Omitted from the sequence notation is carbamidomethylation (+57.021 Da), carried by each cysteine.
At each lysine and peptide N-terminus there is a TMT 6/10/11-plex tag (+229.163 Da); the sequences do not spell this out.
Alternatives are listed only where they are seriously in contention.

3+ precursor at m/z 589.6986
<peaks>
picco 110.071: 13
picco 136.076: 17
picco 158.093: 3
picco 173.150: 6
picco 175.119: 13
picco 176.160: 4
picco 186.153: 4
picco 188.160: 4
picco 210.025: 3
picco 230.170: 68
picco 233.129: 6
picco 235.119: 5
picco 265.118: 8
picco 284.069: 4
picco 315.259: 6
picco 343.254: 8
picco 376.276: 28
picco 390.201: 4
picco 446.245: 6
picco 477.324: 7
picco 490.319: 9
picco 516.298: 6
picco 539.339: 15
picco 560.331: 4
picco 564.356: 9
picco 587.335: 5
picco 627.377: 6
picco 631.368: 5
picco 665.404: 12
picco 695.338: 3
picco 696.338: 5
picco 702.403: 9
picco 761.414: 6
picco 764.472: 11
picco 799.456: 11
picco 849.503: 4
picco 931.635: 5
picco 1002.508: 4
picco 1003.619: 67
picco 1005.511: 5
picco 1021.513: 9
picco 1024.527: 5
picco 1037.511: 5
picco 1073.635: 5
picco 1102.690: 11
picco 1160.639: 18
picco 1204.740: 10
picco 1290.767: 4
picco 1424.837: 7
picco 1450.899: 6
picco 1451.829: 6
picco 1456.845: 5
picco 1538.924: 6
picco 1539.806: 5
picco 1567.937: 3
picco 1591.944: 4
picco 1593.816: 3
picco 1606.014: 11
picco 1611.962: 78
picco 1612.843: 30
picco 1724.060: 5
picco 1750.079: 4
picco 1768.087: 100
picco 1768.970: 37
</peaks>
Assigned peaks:
376.276 y_1
477.324 y_2
564.356 y_3
665.404 y_4
764.472 y_5
1424.837 y_9
343.254 b_1
1003.619 b_5
1102.690 b_6
1290.767 b_8
315.259 a_1
230.170 whole tag
Rank 1: IKTSDVTSTK
Chance of being right: 99%
Close rivals: none
Mods: only the fixed ones; Theoretical neutral mass: 1766.0758 Da; Bond coverage: 6 of 9; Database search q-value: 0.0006; Protein: Probable ATP-dependent RNA helicase DDX6 (DDX6, P26196); Location: 85-94; Taxon: Homo sapiens; Measured neutral mass: 1766.074 Da; Order taken from the database: K2-D5

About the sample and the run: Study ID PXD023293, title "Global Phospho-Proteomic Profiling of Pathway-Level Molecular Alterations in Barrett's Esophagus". The sample was taken from Homo sapiens. Sample conditions: material: esophageal biopsy; multiplexed: Barrett's esophagus, paired adjacent normal and non-Barrett's control biopsies. enzyme=trypsin. The mass spectrometer used for acquisition was Q Exactive HF-X. Processing: isotope clusters collapsed and converted to charge 1; other peaks left as measured.